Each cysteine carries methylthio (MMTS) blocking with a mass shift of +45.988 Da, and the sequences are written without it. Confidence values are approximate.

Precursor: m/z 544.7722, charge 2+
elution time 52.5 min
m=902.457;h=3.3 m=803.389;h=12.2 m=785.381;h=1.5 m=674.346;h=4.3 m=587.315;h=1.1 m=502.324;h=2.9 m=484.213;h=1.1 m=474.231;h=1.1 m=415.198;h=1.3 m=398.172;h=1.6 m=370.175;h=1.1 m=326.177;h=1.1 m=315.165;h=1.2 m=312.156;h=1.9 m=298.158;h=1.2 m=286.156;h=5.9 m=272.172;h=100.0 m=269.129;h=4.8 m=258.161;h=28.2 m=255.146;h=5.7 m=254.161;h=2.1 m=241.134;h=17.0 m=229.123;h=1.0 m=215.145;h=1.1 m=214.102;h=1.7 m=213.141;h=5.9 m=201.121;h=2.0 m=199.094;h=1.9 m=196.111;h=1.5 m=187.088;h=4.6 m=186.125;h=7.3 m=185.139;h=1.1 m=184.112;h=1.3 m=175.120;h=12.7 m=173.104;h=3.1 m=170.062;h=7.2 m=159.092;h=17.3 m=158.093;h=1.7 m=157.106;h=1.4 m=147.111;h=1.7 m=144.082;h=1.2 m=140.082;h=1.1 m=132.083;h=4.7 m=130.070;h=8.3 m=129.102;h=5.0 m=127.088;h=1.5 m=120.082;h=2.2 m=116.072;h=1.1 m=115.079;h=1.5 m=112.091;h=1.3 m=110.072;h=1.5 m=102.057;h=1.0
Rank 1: WVESLSDPR
ID confidence: confident
Modified residues: none | Precursor mass error: +0.0 ppm | Intensity explained: 65%
Fragment matches: 272.172 y_2; 258.161 a_2; 159.092 imm(W); 175.120 y_1; 803.389 y_7; 286.156 b_2; 255.146 y_2-NH3; 674.346 y_6; 902.457 y_8; 254.161 y_2-H2O; 158.093 y_1-NH3; 785.381 y_7-H2O; 415.198 b_3; 474.231 y_4; 587.315 y_5; 370.175 y_3-NH3

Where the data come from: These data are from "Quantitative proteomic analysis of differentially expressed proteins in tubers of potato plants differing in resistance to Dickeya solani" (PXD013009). Sample source (organism): Solanum tuberosum. The sample: material: tuber tissue. Protein cleavage by trypsin. The peptides were measured on Q Exactive.